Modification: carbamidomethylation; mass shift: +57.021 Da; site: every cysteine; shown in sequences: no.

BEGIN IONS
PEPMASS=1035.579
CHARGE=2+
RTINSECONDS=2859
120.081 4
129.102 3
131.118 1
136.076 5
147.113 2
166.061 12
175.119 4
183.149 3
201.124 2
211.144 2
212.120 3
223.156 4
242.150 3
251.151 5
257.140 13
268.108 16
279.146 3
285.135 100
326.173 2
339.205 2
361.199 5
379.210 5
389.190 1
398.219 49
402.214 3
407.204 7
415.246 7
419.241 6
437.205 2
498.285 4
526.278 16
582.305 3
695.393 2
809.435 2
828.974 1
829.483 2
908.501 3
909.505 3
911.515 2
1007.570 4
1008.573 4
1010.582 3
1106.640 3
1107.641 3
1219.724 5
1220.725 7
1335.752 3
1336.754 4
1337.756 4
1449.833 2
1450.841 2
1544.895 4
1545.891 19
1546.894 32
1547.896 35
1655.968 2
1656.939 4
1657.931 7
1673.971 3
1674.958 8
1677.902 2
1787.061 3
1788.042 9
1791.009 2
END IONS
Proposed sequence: FHIQPIDLVVVNLYPFR (confidence 99%)
Modified residues: none | Molecular formula: C101H152N24O23 | Theoretical neutral mass: 2069.1462 Da | Explained intensity: 56% | Bond coverage: 12 of 16 | Order not shown by the fragments: F1-H2, P5-D7, P15-F16
Assignments:
175.119: y1
419.241: y3
582.305: y4
695.393: y5
809.435: y6
908.501: y7
1007.570: y8
1106.640: y9
1219.724: y10
1544.895: y13
285.135: b2
398.219: b3
526.278: b4
402.214: y3-17
257.140: a2
498.285: a4
183.149: internal-PI-28
211.144: internal-PI
223.156: internal-HI-28
242.150: internal-IQ
251.151: internal-HI
326.173: internal-PID
339.205: internal-IQP
379.210: internal-HIQ
120.081: F immonium
136.076: Y immonium
909.505: y7 13C
1008.573: y8 13C
1107.641: y9 13C
1220.725: y10 13C

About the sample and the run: The proteins were cleaved with trypsin. The instrument in this experiment was Q Exactive HF; ions were fragmented by HCD.